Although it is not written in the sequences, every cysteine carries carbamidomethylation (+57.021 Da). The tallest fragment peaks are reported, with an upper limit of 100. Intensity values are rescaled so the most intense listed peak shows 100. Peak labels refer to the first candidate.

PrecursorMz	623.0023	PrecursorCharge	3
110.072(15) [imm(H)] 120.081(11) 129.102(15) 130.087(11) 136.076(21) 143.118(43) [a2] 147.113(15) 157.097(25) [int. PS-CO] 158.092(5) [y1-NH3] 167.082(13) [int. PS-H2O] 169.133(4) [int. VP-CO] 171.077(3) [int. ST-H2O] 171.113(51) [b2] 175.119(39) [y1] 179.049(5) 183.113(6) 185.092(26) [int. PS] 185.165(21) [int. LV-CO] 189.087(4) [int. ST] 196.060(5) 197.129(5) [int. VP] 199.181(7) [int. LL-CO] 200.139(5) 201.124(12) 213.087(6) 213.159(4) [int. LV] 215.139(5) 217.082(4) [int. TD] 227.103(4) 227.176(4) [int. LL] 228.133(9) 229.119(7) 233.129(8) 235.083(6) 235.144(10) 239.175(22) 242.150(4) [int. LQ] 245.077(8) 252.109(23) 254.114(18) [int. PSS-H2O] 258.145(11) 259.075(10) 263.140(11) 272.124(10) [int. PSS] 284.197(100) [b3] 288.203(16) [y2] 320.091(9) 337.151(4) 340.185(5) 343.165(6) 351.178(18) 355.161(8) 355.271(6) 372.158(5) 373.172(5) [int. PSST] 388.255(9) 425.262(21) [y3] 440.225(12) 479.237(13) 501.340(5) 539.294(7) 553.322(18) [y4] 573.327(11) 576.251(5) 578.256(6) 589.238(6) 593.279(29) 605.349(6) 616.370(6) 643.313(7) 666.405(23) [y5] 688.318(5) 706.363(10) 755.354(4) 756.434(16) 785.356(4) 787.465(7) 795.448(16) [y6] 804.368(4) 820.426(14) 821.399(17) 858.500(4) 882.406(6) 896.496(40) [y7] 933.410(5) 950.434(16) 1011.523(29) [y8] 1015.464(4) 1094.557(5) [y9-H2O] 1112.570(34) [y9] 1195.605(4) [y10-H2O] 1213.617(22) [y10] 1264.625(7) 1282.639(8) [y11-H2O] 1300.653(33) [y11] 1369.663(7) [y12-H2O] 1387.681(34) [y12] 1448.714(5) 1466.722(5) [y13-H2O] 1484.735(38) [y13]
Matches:
#1 GLLVPSSTTDTELQHIR (prob. 0.50)
#2 GLIVPSSTTDTELQHIR (prob. 0.50)
The I/L forms fit the peaks equally well.
Observed mass: 1865.985 Da

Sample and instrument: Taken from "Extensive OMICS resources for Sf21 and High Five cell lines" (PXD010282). Species listed for the study: Spodoptera frugiperda and Trichoplusia ni. Sample details: strain: Sf21; material: cells; extract: tryptic peptides, high pH reversed-phase prefractionated; method: MaxQuant Andromeda peak list, HCD FTMS. Digestion was done with trypsin. Peaks come from MaxQuant's processed lists, in which most multiply charged fragments are given as 1+.